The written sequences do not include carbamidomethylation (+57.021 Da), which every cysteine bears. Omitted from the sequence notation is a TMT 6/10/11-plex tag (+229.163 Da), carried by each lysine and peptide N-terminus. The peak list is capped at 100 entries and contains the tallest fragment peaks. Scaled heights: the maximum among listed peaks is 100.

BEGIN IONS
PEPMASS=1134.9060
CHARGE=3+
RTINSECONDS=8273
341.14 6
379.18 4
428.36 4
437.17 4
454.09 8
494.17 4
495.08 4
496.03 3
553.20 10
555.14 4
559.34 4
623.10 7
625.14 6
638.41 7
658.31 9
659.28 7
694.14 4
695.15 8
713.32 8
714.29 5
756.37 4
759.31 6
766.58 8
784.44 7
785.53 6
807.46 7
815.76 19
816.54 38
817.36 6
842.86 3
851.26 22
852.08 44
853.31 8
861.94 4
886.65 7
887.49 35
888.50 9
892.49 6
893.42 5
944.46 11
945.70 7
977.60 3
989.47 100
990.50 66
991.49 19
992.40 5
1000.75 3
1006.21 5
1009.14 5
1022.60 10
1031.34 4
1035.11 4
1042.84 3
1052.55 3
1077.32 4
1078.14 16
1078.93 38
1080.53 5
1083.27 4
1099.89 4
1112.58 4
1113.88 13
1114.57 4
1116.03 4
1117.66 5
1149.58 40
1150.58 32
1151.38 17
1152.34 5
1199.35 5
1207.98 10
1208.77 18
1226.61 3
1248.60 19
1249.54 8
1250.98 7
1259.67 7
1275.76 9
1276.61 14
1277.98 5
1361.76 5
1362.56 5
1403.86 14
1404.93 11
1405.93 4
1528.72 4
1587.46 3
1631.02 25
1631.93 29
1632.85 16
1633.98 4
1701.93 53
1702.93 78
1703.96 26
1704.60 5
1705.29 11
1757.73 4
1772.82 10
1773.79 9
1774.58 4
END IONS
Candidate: VVMVTQGPAYQQVAPDQIVCPPTAEDFGR
ID confidence: 99%
Theoretical neutral mass: 3401.6951 Da
Mass error: +0.3 ppm
Explained intensity: 43%
Cleavages seen: 15 of 28
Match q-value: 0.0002
From protein: 6-deoxyerythronolide-B synthase EryA1 (PAPYR_2110, A0ABQ8UUU9)
Position in protein: 1842-1870
Protein's organism: Paratrimastix pyriformis
Peak annotations: y3 379.18, b2 428.36, y4 494.17, b3 559.34, b4 658.31, y15++ or b14++ 851.26, y8 892.49, b7 944.46, y9 989.47, y9 M+1 990.50, y18++ 1000.75, b18++ 1078.14, b9 1112.58, y10 1149.58, y10 M+1 1150.58, b20++ 1207.98, y11 1248.60, y11 M+1 1249.54, b10 1275.76, y12 1361.76, b11 1403.86, b11 M+1 1404.93, b13 1631.02, b13 M+1 1631.93, b14 or y15 1701.93, y16 1772.82, y16 M+1 1773.79

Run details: The sample was taken from Paratrimastix pyriformis. Recorded for this sample: material: cells; tmt channels: differential centrifugation subcellular fractions (LOPIT). The digesting enzyme was trypsin. Acquired on Orbitrap Fusion with CID. Expect fragment mass errors of up to 0.5 m/z.